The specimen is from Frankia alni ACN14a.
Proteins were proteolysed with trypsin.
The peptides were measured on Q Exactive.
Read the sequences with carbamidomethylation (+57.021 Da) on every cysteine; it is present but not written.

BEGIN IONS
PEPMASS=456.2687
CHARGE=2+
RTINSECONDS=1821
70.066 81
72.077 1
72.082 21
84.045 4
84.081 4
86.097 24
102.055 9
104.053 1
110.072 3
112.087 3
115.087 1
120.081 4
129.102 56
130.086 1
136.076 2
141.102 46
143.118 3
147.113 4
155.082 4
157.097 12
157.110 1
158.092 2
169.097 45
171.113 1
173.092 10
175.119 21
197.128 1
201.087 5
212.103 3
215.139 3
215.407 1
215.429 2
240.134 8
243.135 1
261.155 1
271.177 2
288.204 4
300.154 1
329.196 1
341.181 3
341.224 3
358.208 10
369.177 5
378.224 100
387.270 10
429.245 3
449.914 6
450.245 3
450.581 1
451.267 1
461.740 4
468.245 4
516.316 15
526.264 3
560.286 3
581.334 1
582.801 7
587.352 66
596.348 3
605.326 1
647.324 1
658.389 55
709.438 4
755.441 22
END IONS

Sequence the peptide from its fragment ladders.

A neutral mass of 910.523 Da follows from the precursor at m/z 456.2687 with charge 2+.

We read the y series from the C-terminus, starting from water plus a proton (19.018):
y1 175.119: +156.101 = R
y2 288.204: +113.085 = L/I
y3 387.270: +99.066 = V
y4 516.316: +129.046 = E
y5 587.352: +71.036 = A
y6 658.389: +71.037 = A
y7 755.441: +97.052 = P
From the last y ion to the whole peptide (MH+): 156.09 = a gap that fits R, or G + V (order open)

What the steps support is [gap 156.09]PAAEVLR; they leave the rest open. Each L may be isoleucine.

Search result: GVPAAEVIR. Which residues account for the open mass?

156.09 Da is GV, whose residues add up to 156.090.
Total: 910.524 Da calculated, 910.523 Da from the precursor.

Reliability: secure, 99%
Ions assigned:
- 378.224: y_7 2+
- 70.066: imm. P
- 587.352: y_5
- 129.102: a_2
- 658.389: y_6
- 141.102: int(PA-CO)
- 169.097: int(PA)
- 86.097: imm. L/I
- 755.441: y_7
- 175.119: y_1
- 72.082: imm. V
- 516.316: y_4
- 157.097: b_2
- 173.092: int(AE-CO)
- 387.270: y_3
- 102.055: imm. E
- 240.134: int(PAA)
- 369.177: int(PAAE)
- 201.087: int(AE)
- 84.045: imm. E-H2O
- 288.204: y_2
- 468.245: int(PAAEV)
- 112.087: imm. R-NH3
- 158.092: y_1-NH3
- 271.177: y_2-NH3
- 197.128: int(VP)
- 581.334: int(PAAEVI)
- 300.154: int(AEV)
- 157.110: y_1-H2O